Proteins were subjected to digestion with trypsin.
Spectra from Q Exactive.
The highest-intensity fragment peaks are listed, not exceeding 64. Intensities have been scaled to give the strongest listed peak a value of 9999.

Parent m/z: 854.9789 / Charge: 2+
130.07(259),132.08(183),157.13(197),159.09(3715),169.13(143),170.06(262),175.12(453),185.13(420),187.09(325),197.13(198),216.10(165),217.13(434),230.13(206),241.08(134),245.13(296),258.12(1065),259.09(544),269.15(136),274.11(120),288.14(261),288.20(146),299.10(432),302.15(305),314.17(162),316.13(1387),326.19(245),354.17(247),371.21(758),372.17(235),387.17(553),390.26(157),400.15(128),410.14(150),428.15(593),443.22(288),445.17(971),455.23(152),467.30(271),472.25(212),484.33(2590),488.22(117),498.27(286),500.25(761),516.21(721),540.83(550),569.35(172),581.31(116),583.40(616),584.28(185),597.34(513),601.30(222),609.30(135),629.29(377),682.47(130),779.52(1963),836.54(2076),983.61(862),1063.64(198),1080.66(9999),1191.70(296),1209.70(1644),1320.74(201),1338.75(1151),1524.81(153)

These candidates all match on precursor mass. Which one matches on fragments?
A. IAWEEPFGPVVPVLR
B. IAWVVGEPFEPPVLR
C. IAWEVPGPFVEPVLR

The peptide is IAWEEPFGPVVPVLR (A).

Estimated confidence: 0.99
Assignments: y1 at 175.12, y2 at 288.20, y4 at 484.33, y5 at 583.40, y6 at 682.47, y7 at 779.52, y7++ at 390.26, y8 at 836.54, y9 at 983.61, y10 at 1080.66, y10++ at 540.83, y11 at 1209.70, y12 at 1338.75, b2 at 185.13, b3 at 371.21, b4 at 500.25, b5 at 629.29, y4-NH3 at 467.30, y10-NH3 at 1063.64, y11-H2O at 1191.70, y12-H2O at 1320.74, a2 at 157.13, a4 at 472.25, a5 at 601.30, int. PV-CO at 169.13, int. PV at 197.13, int. PF-CO at 217.13, int. AW-CO at 230.13, int. EE-H2O at 241.08, int. PF at 245.13, int. AW at 258.12, int. EE at 259.09, int. WE-CO at 288.14, int. PFG at 302.15, int. WE at 316.13, int. AWE at 387.17, int. WEE at 445.17, int. PFGPV at 498.27, int. AWEE at 516.21, int. PFGPVV at 597.34, W immonium at 159.09